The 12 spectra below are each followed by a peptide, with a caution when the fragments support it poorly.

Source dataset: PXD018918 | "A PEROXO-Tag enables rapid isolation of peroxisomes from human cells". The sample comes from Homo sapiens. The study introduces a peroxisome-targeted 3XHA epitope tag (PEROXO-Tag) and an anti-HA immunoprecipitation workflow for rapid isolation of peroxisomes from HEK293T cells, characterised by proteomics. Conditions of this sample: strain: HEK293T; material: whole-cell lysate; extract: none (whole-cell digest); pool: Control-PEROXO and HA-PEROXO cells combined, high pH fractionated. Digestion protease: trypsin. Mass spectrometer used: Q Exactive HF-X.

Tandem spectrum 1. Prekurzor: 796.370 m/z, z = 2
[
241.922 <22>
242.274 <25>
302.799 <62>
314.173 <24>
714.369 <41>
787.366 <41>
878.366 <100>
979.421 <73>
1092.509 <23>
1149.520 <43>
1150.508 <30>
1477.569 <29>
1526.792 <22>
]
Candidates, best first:
1. ALEEGLTPQEIC[Methylthio]DK (confidence 90%)
Mods: methylthio (MMTS) blocking on C12 | Bonds covered: 5 of 13
Marked peaks:
* 878.37 = y7+
* 979.42 = y8+
* 1092.51 = y9+
* 1149.52 = y10+
* 314.17 = b3+
* 714.37 = b7+
* 787.37 = precursor-H2O++

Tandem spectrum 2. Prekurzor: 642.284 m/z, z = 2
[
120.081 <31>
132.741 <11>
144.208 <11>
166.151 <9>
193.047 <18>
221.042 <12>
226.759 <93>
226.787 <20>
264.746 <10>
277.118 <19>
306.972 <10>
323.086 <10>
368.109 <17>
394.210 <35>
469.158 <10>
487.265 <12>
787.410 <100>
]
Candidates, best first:
1. C[Methylthio]AFWGNVEVGR (confidence 60%)
Marked peaks:
* 221.04 = b2+
* 368.11 = b3+
* 193.05 = a2+
* 120.08 = imm(F)

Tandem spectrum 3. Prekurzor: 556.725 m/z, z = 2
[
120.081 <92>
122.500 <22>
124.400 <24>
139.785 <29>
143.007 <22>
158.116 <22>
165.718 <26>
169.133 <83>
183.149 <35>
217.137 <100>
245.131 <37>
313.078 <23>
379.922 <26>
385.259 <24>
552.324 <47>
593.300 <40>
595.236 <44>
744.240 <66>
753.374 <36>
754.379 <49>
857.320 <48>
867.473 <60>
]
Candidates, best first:
1. TGPLC[Methylthio]PAC[Methylthio]MK (confidence 90%)
Mods: methylthio (MMTS) blocking on C5 and methylthio (MMTS) blocking on C8 | Bonds covered: 3 of 9
Marked peaks:
* 595.24 = y5+
* 744.24 = y6+
* 857.32 = y7+

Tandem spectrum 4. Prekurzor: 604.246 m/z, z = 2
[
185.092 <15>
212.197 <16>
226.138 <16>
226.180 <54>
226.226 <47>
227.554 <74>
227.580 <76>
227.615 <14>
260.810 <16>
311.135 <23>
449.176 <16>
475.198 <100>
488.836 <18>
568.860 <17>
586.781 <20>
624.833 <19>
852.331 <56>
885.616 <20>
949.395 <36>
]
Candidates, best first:
1. GNSPPSSGEAC[Methylthio]R (confidence 60%)
Marked peaks:
* 852.33 = y8+
* 949.40 = y9+
* 475.20 = y9++

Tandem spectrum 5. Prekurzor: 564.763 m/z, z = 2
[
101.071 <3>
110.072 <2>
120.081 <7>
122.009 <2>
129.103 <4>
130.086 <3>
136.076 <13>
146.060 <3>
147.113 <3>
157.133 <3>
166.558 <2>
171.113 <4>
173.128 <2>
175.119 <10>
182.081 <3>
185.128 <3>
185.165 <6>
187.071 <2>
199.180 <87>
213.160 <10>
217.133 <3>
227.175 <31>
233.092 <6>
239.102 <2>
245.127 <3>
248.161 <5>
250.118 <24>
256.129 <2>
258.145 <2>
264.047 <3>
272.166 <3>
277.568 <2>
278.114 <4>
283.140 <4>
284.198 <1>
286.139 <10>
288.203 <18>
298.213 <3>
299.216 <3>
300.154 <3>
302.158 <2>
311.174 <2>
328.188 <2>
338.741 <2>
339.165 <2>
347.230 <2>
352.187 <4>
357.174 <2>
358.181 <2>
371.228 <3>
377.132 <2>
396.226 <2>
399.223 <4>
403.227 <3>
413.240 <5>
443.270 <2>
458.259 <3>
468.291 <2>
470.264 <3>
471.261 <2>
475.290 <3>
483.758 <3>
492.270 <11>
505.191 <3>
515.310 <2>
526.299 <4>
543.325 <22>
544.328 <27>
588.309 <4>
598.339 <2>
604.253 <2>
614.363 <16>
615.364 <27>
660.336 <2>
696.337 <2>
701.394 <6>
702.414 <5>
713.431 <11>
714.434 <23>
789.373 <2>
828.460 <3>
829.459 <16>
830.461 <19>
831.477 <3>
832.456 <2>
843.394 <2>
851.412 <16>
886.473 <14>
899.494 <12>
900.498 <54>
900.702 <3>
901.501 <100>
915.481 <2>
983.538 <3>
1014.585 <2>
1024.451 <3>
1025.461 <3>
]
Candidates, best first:
1. NYC[Methylthio]NIQVTK (confidence 90%)
Mods: methylthio (MMTS) blocking on C3 | Bonds covered: 6 of 8
Marked peaks:
* 147.11 = y1+
* 248.16 = y2+
* 347.23 = y3+
* 475.29 = y4+
* 702.41 = y6+
* 851.41 = y7+
* 278.11 = b2+
* 129.10 = y1-H2O+
* 130.09 = y1-NH3+
* 458.26 = y4-NH3+
* 250.12 = a2+
* 101.07 = imm(Q)
* 136.08 = imm(Y)

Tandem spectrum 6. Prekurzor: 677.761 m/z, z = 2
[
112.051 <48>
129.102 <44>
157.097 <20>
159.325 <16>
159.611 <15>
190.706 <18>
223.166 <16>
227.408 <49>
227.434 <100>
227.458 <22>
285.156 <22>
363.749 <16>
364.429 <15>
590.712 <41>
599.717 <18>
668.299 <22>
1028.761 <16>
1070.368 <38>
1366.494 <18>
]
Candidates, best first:
1. GVQC[Methylthio]EEEEEEK (confidence 60%)
Marked peaks:
* 1070.37 = y8+
* 599.72 = y9++
* 157.10 = b2+
* 285.16 = b3+
* 590.71 = y9-H2O++
* 129.10 = a2+

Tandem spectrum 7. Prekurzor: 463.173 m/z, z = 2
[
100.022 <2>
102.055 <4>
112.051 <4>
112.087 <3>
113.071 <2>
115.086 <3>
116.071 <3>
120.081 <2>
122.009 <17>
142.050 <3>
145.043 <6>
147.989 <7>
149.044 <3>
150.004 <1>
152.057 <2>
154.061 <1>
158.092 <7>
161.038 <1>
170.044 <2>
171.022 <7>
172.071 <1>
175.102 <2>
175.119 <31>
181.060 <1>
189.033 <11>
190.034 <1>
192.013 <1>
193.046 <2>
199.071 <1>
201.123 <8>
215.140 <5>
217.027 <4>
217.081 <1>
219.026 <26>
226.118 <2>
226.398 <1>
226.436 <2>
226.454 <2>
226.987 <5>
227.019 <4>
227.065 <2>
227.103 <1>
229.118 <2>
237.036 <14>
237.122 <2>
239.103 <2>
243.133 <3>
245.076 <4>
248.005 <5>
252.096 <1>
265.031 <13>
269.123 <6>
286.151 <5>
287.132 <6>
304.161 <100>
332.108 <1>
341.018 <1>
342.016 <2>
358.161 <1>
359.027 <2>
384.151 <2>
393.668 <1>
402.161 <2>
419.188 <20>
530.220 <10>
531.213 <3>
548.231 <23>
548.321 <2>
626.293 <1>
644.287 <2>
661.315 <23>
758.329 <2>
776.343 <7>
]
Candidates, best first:
1. C[Methylthio]DLEDER (confidence 99%)
Mods: methylthio (MMTS) blocking on C1 | Bonds covered: 6 of 6
Marked peaks:
* 175.12 = y1+
* 304.16 = y2+
* 419.19 = y3+
* 548.23 = y4+
* 661.32 = y5+
* 776.34 = y6+
* 265.03 = b2+
* 158.09 = y1-NH3+
* 286.15 = y2-H2O+
* 287.13 = y2-NH3+
* 402.16 = y3-NH3+
* 530.22 = y4-H2O+
* 644.29 = y5-NH3+
* 758.33 = y6-H2O+
* 122.01 = a1+
* 237.04 = a2+
* 201.12 = int. DL-CO
* 215.14 = int. LE-CO
* 217.08 = int. ED-CO
* 227.07 = int. ED-H2O
* 229.12 = int. DL
* 243.13 = int. LE
* 245.08 = int. ED
* 358.16 = int. DLE
* 102.06 = imm(E)
* 112.09 = imm(R-NH3)

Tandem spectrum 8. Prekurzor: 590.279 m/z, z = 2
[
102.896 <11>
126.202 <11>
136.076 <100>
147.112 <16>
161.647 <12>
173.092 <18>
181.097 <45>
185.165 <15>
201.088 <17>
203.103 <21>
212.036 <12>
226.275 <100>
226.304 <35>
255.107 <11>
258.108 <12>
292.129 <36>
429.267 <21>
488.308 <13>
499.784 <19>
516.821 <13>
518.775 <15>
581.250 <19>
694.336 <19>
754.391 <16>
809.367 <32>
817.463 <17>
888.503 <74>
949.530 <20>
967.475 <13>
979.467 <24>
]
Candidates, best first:
1. AEGLDLASC[Methylthio]VR (confidence 99%)
Mods: methylthio (MMTS) blocking on C9 | Bonds covered: 5 of 10
Marked peaks:
* 581.25 = y5+
* 694.34 = y6+
* 809.37 = y7+
* 979.47 = y9+
* 201.09 = b2+
* 258.11 = b3+
* 173.09 = a2+

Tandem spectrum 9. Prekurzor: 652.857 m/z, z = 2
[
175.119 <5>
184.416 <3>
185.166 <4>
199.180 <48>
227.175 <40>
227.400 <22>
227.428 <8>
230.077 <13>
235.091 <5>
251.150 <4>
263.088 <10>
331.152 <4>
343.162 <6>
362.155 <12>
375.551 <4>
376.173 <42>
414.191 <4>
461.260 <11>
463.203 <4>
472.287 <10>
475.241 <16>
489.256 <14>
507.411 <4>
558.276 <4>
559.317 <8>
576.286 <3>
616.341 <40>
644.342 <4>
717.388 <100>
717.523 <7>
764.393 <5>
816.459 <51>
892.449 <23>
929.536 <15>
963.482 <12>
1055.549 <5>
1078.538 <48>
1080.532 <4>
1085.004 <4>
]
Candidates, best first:
1. LIC[Methylthio]LVTGSPSIR (confidence 99%)
Mods: methylthio (MMTS) blocking on C3 | Bonds covered: 8 of 11
Marked peaks:
* 175.12 = y1+
* 472.29 = y4+
* 559.32 = y5+
* 616.34 = y6+
* 717.39 = y7+
* 816.46 = y8+
* 929.54 = y9+
* 1078.54 = y10+
* 227.18 = b2+
* 376.17 = b3+
* 489.26 = b4+
* 199.18 = a2+
* 461.26 = a4+
* 644.34 = precursor-NH3++
* 235.09 = int. IC[Methylthio]-CO
* 263.09 = int. IC[Methylthio]
* 343.16 = int. TGSP
* 362.16 = int. C[Methylthio]LV
* 463.20 = int. C[Methylthio]LVT
* 475.24 = int. IC[Methylthio]LV

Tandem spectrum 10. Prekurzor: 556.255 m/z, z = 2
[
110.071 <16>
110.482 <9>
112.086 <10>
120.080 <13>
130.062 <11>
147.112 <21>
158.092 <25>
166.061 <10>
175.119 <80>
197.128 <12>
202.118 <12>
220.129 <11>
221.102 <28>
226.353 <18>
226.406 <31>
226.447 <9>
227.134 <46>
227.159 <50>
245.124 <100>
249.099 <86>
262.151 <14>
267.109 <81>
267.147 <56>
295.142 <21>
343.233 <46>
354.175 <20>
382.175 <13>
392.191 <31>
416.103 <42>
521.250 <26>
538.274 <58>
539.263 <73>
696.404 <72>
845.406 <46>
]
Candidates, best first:
1. EHC[Methylthio]PAGQPVK (confidence 90%)
Mods: methylthio (MMTS) blocking on C3 | Bonds covered: 4 of 9
Marked peaks:
* 147.11 = y1+
* 343.23 = y3+
* 696.40 = y7+
* 845.41 = y8+
* 267.11 = b2+
* 416.10 = b3+
* 249.10 = b2-H2O+
* 354.18 = int. PAGQ
* 110.07 = imm(H)

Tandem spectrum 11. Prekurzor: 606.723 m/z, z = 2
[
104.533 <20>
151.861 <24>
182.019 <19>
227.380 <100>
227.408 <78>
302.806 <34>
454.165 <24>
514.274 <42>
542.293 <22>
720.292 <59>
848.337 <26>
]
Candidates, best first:
1. GASC[Methylthio]QGC[Methylthio]PNQR (confidence 90%)
Mods: methylthio (MMTS) blocking on C4 and methylthio (MMTS) blocking on C7 | Bonds covered: 3 of 10
Marked peaks:
* 514.27 = y4+
* 720.29 = y6+
* 848.34 = y7+

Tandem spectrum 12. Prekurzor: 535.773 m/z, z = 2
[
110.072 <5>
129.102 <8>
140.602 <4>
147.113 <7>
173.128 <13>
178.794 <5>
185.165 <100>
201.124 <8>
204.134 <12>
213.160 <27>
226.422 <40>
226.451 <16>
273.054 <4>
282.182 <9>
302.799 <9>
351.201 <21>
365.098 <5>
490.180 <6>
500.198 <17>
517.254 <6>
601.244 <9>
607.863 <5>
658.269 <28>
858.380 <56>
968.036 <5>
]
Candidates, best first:
1. LVSLGTC[Methylthio]FGK (confidence 99%)
Mods: methylthio (MMTS) blocking on C7 | Bonds covered: 7 of 9
Marked peaks:
* 147.11 = y1+
* 204.13 = y2+
* 351.20 = y3+
* 500.20 = y4+
* 601.24 = y5+
* 658.27 = y6+
* 858.38 = y8+
* 213.16 = b2+
* 129.10 = y1-H2O+
* 282.18 = b3-H2O+
* 185.17 = a2+
* 173.13 = int. SL-CO
* 201.12 = int. SL